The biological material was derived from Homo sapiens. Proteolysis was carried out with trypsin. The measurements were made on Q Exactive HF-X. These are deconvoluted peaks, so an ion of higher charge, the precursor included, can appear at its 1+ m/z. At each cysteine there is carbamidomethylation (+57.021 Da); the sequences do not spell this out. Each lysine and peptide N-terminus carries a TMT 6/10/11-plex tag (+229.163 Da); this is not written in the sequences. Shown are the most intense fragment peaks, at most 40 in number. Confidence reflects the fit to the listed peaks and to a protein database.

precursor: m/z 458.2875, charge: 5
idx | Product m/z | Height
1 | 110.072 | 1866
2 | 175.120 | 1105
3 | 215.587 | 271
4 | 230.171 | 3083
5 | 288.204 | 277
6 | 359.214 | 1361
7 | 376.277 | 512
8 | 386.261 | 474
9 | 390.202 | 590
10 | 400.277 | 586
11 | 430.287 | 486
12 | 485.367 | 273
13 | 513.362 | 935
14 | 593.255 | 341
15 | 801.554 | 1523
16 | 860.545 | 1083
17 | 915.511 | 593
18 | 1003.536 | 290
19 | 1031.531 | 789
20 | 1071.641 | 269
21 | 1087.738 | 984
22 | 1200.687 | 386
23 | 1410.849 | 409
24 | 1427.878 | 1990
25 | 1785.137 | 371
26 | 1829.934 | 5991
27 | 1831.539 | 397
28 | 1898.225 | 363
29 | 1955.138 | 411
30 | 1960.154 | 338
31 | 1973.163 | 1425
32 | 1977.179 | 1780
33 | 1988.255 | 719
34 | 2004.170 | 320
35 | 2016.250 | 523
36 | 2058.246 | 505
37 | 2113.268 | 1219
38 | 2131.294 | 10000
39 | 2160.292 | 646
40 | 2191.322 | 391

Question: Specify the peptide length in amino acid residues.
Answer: Length: 11 residues.

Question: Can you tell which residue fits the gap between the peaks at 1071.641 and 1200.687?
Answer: Gap: 129.046 | Match: glutamate (E) | Residue mass: 129.043

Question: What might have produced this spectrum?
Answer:
1) CIKPNETKKPR | near certain, 99%

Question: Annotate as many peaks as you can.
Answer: 175.120 [y1], 230.171 [cleaved tag], 390.202 [b1], 860.545 [b3], 1071.641 [b5], 1087.738 [y5], 1200.687 [b6], 1410.849 [y8-NH3], 1427.878 [y8], 1785.137 [y9], 1898.225 [y10], 1988.255 [a9], 2016.250 [b9]